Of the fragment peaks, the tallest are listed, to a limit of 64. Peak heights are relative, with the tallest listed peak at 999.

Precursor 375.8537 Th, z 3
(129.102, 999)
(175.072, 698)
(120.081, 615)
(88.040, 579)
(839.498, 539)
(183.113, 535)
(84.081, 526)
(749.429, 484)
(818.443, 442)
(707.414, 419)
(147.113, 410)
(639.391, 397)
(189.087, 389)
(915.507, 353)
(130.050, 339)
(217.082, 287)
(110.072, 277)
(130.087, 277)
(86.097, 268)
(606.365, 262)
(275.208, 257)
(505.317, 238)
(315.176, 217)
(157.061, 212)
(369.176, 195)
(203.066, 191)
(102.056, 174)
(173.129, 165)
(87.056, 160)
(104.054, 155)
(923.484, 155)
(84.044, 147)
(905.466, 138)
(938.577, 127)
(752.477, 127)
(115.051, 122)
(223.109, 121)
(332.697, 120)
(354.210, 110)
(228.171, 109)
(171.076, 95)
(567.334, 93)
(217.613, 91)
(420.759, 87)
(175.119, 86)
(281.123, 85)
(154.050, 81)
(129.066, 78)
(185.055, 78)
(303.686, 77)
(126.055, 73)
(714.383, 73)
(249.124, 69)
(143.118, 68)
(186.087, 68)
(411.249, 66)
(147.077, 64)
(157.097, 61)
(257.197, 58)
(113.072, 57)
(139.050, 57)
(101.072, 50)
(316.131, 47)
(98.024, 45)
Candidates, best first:
* DSSETTMVKK, 0.99
Modified residues: none | Calculated mass: 1124.5383 Da | Mass error: +0.8 ppm | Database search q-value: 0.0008 | Source protein: SUMO-activating enzyme subunit 1 (SAE1, Q9UBE0) | Taxon: Homo sapiens
Peaks accounted for:
(129.102, 999) <y1-H2O>
(175.072, 698) <a2>
(120.081, 615) <?>
(88.040, 579) <a1>
(839.498, 539) <?>
(183.113, 535) <?>
(84.081, 526) <K-NH3 immonium>
(749.429, 484) <?>
(818.443, 442) <y7-H2O>
(707.414, 419) <y6>
(147.113, 410) <y1>
(639.391, 397) <?>
(189.087, 389) <?>
(915.507, 353) <?>
(130.050, 339) <?>
(217.082, 287) <?>
(110.072, 277) <?>
(130.087, 277) <y1-NH3>
(86.097, 268) <?>
(606.365, 262) <y5>
(275.208, 257) <y2>
(505.317, 238) <y4>
(315.176, 217) <?>
(157.061, 212) <?>
(369.176, 195) <?>
(203.066, 191) <b2>
(102.056, 174) <E immonium>
(173.129, 165) <?>
(87.056, 160) <?>
(104.054, 155) <M immonium>
(923.484, 155) <y8>
(84.044, 147) <E-H2O immonium>
(905.466, 138) <?>
(938.577, 127) <?>
(752.477, 127) <?>
(115.051, 122) <?>
(223.109, 121) <?>
(332.697, 120) <?>
(354.210, 110) <y6++>
(228.171, 109) <?>
(171.076, 95) <?>
(567.334, 93) <?>
(217.613, 91) <?>
(420.759, 87) <?>
(175.119, 86) <?>
(281.123, 85) <?>
(154.050, 81) <?>
(129.066, 78) <?>
(185.055, 78) <b2-H2O>
(303.686, 77) <y5++>
(126.055, 73) <?>
(714.383, 73) <?>
(249.124, 69) <?>
(143.118, 68) <?>
(186.087, 68) <?>
(411.249, 66) <?>
(147.077, 64) <?>
(157.097, 61) <?>
(257.197, 58) <y2-H2O>
(113.072, 57) <?>
(139.050, 57) <?>
(101.072, 50) <?>
(316.131, 47) <?>
(98.024, 45) <?>

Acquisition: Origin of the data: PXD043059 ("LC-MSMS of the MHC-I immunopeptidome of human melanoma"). The analysed material came from Homo sapiens. Sample conditions: extract: MHC class I immunoprecipitated peptides. These are peptides measured without any protease digest. Run on orbitrap.